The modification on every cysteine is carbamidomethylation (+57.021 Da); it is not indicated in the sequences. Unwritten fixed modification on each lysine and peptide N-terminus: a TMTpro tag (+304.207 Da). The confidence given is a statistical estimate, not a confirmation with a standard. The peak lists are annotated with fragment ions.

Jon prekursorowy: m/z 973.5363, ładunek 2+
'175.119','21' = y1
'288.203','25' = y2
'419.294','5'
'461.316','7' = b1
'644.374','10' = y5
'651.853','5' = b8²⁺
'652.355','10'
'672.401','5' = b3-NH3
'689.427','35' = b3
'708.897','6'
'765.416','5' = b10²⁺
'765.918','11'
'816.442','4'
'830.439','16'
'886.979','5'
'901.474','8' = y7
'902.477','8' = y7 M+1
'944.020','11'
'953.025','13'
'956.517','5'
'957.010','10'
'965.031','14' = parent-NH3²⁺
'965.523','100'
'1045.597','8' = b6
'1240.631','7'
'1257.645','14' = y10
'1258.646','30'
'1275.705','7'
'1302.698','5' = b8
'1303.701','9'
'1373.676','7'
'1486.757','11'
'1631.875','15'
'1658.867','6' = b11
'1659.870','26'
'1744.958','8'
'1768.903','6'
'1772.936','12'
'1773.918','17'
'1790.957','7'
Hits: {"RLDQVEQELNELR": "confident, 99%"}
Molecular formula: C76[13C]7H141N23[15N]2O28; Monoisotopic mass: 1945.0553 Da; Precursor mass error: +1.4 ppm; Protein: Structural maintenance of chromosomes protein 3 (Smc3, Q9CW03); Position in protein: 839-851; Taxon: Mus musculus; Measured neutral mass: 1945.058 Da; Residues the ladder does not order: L2-D3, Q4-E6, Q7-E8, L9-N10

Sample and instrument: Taxonomy: Mus musculus. Sample details: multiplex: pooled TMTpro-16plex channels of mixed experimental conditions. Digestion enzyme: trypsin. The peptide ions were fragmented by HCD; the mass spectrometer was Orbitrap Eclipse.